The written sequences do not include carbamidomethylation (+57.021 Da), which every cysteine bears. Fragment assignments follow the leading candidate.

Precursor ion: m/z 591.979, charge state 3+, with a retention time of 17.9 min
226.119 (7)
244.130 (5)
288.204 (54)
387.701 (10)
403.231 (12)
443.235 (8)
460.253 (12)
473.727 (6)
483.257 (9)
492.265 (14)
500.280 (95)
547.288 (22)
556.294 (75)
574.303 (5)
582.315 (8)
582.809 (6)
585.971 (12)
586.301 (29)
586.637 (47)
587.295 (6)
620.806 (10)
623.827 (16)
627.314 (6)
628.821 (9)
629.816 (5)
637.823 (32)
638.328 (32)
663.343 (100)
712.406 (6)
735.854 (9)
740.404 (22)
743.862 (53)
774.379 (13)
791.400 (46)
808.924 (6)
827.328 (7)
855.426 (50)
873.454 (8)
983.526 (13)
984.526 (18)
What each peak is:
288.204 y2 +LR
403.231 y3 +D
500.280 y4 +P
663.343 y5 +Y
791.400 y6 +Q
460.253 y7++ +K
574.303 y9++ +ID
443.235 b4
627.314 b6 +PS
740.404 b7 +I
855.426 b8 +D
983.526 b9 +K
492.265 b9++
556.294 b10++ +Q
637.823 b11++ +Y
743.862 b13++ +PD
483.257 y4-NH3
774.379 y6-NH3
547.288 b10-H2O++
628.821 b11-H2O++
712.406 a7
585.971 precursor-H2O+++
586.301 precursor-NH3+++
244.130 int(DK)
586.637 precursor-NH3+++ 13C
638.328 b11++ 13C
First choice: TGQRPSIDKQYPDLR
ID confidence: near certain
Calculated monoisotopic mass: 1772.9169 Da; Explained intensity: 87%; Bond coverage: 9 of 14; Measured neutral mass: 1772.915 Da

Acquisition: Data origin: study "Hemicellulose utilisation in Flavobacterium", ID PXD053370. Biological source: Flavobacterium sp. F52. Conditions of this sample: strain: DSM2064 (UW101); material: whole cells; medium: minimal A medium with glucose. The peptides result from digestion with trypsin. Instrument of acquisition: Orbitrap Fusion.